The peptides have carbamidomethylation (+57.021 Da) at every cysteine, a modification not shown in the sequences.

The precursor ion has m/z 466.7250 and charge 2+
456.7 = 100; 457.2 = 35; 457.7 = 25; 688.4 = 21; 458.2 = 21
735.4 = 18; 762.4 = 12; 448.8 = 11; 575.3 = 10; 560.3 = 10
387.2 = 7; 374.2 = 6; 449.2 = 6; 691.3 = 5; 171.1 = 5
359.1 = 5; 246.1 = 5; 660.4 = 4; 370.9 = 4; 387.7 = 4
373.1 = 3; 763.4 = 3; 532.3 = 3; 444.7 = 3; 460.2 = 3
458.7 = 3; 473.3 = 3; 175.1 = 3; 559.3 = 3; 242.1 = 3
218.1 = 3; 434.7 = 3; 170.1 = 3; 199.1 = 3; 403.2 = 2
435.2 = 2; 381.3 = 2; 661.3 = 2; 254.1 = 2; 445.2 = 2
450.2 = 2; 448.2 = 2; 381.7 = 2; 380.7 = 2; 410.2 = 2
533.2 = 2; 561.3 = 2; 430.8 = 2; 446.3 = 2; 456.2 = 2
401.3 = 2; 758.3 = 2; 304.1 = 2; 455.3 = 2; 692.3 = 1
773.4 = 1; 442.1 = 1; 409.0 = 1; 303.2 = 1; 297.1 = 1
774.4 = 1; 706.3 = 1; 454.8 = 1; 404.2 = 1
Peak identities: nothing assigned
Top candidate: SSPSGASSPR
How sure: 75%
Measured neutral mass: 931.435 Da

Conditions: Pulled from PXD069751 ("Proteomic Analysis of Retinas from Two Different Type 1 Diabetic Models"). In terms of species, the sample is from Mus musculus. Sample details: material: retina. Proteins were proteolysed with trypsin. Data were collected with CID fragmentation on Orbitrap Eclipse. The fragment scans are low resolution (about ±0.5 m/z).